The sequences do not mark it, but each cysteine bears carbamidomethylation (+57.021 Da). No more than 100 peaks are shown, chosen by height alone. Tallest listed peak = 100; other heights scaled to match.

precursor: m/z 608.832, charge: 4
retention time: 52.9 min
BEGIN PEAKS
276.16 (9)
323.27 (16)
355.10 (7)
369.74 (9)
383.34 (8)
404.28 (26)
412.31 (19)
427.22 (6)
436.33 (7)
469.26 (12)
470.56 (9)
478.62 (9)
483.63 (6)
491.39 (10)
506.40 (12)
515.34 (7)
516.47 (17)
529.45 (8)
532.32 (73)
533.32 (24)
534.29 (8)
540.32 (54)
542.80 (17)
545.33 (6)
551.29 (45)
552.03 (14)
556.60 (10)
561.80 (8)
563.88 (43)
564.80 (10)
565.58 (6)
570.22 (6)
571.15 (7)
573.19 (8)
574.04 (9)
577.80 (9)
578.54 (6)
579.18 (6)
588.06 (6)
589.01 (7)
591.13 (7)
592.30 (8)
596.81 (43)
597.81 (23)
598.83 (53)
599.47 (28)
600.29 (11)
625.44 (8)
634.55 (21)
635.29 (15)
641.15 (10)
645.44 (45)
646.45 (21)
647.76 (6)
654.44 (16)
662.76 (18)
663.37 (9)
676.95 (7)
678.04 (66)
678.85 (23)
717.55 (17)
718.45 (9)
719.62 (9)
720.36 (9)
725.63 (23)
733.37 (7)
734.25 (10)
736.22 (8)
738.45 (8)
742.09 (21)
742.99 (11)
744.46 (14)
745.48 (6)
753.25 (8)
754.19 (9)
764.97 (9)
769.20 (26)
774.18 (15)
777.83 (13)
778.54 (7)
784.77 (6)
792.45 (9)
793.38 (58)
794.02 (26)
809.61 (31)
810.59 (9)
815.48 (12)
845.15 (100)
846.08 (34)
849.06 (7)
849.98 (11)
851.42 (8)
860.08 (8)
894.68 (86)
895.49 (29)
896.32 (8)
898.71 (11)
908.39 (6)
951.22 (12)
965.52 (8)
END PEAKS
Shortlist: {"RIPCSTYSDPQKLAAVIQQTR": "99%"}
PTMs: only the fixed ones
Chemical formula: C104H174N32O33S
Theoretical neutral mass: 2431.2642 Da
Explained intensity: 38%
Neutral mass: 2431.299 Da
Assigned peaks: 276.16 -> y2, 404.28 -> y3, 532.32 -> y4, 645.44 -> y5, 744.46 -> y6, 815.48 -> y7, 676.95 -> y12++, 965.52 -> b8, 717.55 -> b12++, 774.18 -> b13++, 809.61 -> b14++, 540.32 -> b14+++, 845.15 -> b15++, 563.88 -> b15+++, 894.68 -> b16++, 596.81 -> b16+++, 951.22 -> b17++, 515.34 -> y4-NH3, 533.32 -> y4 M+1, 646.45 -> y5 M+1, 745.48 -> y6 M+1

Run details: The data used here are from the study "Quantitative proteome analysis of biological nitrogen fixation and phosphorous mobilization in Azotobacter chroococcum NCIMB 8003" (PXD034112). Cells washed in phosphate buffer, sonicated, proteins precipitated with 2D Clean-Up kit, resuspended in urea buffer; label-free LC-MS/MS on Orbitrap Fusion. Recorded for this sample: organism: Azotobacter chroococcum; strain: NCIMB 8003; material: cells. Proteins were digested with trypsin. Which instrument and fragmentation? Orbitrap Fusion and CID. The fragment scans are low resolution (about ±0.5 m/z).